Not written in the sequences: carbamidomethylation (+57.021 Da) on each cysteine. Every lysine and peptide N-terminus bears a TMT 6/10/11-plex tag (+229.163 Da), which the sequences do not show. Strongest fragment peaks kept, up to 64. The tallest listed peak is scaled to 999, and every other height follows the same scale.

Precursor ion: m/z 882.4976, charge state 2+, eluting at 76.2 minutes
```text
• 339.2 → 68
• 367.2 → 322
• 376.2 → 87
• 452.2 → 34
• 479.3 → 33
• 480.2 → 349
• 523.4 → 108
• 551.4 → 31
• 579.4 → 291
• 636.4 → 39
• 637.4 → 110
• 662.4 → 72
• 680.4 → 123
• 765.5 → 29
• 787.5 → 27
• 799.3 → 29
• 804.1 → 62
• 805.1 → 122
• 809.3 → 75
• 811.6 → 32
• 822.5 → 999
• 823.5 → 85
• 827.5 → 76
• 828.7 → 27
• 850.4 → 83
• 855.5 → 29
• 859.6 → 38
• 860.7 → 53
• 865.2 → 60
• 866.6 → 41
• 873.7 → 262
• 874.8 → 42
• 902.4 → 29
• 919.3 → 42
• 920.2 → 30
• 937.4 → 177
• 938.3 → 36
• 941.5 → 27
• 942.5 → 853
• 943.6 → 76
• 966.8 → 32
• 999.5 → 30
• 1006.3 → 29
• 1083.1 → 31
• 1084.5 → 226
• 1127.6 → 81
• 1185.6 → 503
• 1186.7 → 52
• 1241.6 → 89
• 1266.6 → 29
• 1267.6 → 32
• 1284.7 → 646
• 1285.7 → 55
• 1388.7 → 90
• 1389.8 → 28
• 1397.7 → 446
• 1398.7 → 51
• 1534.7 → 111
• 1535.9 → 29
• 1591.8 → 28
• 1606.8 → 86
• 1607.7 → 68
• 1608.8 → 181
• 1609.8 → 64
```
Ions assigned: 376.2 y1, 523.4 y2, 637.4 y3, 765.5 y4, 822.5 y5, 937.4 y6, 1084.5 y7, 1185.6 y8, 1284.7 y9, 1397.7 y10, 367.2 b1, 480.2 b2, 579.4 b3, 680.4 b4, 827.5 b5, 942.5 b6, 999.5 b7, 1127.6 b8, 1241.6 b9, 1388.7 b10, 1266.6 y9-H2O, 1267.6 y9-NH3, 662.4 b4-H2O, 339.2 a1, 452.2 a2, 551.4 a3, 873.7 p-H2O 2+, 823.5 y5 M+1, 828.7 b5 M+1, 938.3 y6 M+1, 943.6 b6 M+1, 1186.7 y8 M+1, 1285.7 y9 M+1, 1389.8 b10 M+1, 1398.7 y10 M+1
Rank 1: HIVTFDGQNFK (0.99)
Calculated monoisotopic mass: 1762.9772 Da; Mass error: +2.0 ppm; Matched intensity: 81%; Bonds covered: 10 of 10; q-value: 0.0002; Protein match: von Willebrand factor (VWF, P04275)

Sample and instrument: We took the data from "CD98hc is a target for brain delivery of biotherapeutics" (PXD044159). Derived from Homo sapiens. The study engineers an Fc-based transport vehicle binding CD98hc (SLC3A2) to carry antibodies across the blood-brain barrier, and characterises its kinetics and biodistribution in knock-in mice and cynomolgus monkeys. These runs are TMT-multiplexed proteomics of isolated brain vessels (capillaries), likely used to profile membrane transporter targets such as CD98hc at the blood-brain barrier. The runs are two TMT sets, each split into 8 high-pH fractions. Digestion: trypsin. Peptides were fragmented with CID and the spectra were recorded on Orbitrap Fusion. The fragment scans are low resolution (about ±0.5 m/z).